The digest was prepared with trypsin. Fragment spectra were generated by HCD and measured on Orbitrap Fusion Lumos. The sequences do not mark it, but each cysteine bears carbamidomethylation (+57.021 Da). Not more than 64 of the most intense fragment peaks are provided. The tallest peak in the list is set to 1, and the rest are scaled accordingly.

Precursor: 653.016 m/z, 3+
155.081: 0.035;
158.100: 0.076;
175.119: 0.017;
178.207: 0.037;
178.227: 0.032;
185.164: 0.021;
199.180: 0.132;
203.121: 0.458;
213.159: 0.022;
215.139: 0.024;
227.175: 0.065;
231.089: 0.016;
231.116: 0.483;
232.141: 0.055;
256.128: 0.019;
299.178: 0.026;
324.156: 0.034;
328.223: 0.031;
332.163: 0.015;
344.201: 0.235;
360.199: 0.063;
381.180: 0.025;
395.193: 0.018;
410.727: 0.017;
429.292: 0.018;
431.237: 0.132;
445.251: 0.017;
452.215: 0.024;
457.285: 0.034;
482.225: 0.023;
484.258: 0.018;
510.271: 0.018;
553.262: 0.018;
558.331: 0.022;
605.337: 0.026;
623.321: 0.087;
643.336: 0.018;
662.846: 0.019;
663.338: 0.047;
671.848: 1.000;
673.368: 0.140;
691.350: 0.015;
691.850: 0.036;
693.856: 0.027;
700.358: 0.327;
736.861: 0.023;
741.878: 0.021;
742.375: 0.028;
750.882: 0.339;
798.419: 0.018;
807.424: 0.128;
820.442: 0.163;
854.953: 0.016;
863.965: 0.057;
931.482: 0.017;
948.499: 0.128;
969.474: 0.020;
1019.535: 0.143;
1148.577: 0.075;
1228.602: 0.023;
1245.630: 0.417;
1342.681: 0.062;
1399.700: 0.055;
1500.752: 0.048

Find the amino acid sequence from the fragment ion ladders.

Precursor m/z 653.016, charge 3+, neutral mass 1956.026 Da.

y ions: C-terminus first, starting mass water plus a proton (19.018):
y1 175.119: +156.101 = R
y2 232.141: +57.022 = G
y3 360.199: +128.058 = Q
y4 431.237: +71.038 = A
y(n) 673.368: +242.131 = a gap that may be E + L/I, or K + N (this step gives no order)
y(n) 820.442: +147.074 = F
y(n) 948.499: +128.057 = Q
y(n) 1019.535: +71.036 = A
y(n) 1148.577: +129.042 = E
y(n) 1245.630: +97.053 = P
y(n) 1342.681: +97.051 = P
y(n) 1399.700: +57.019 = G
y(n) 1500.752: +101.052 = T
Delta mass, final y ion to intact peptide (MH+): 456.28 = residues not identified by this step

The b series goes from the N-terminus, and its starting value is a proton (1.007):
b2 231.116: +230.109 = a gap that may be E + T, or M + V (this step gives no order)
b3 344.201: +113.085 = L/I
b4 457.285: +113.084 = L/I
b5 558.331: +101.046 = T

That gives <gap 230.109>LLTGPPEAQF<gap 242.131>AQGR; these steps do not settle the rest. L is written for L/I.

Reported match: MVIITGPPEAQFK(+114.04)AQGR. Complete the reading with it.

230.109 Da is MV, whose residues add up to 230.109.
242.131 Da is K(+114.04), whose residues add up to 242.138.
Total: 1956.025 Da calculated, 1956.026 Da from the precursor.

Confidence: very strong, 99%
Explained peaks: 175.119 y1 | 232.141 y2 | 360.199 y3 | 431.237 y4 | 673.368 y5 | 820.442 y6 | 410.727 y6++ | 948.499 y7 | 1019.535 y8 | 510.271 y8++ | 1148.577 y9 | 1245.630 y10 | 623.321 y10++ | 1342.681 y11 | 671.848 y11++ | 1399.700 y12 | 700.358 y12++ | 1500.752 y13 | 750.882 y13++ | 807.424 y14++ | 863.965 y15++ | 231.116 b2 | 344.201 b3 | 457.285 b4 | 558.331 b5 | 931.482 y7-NH3 | 1228.602 y10-NH3 | 662.846 y11-H2O++ | 663.338 y11-NH3++ | 691.350 y12-H2O++ | 691.850 y12-NH3++ | 741.878 y13-H2O++ | 742.375 y13-NH3++ | 798.419 y14-H2O++ | 203.121 a2 | 429.292 a4 | 155.081 internal GP | 185.164 internal VI-CO | 199.180 internal II-CO | 213.159 internal VI | 215.139 internal IT | 227.175 internal II | 256.128 internal TGP | 324.156 internal PPE | 328.223 internal IIT | 381.180 internal GPPE | 395.193 internal PPEA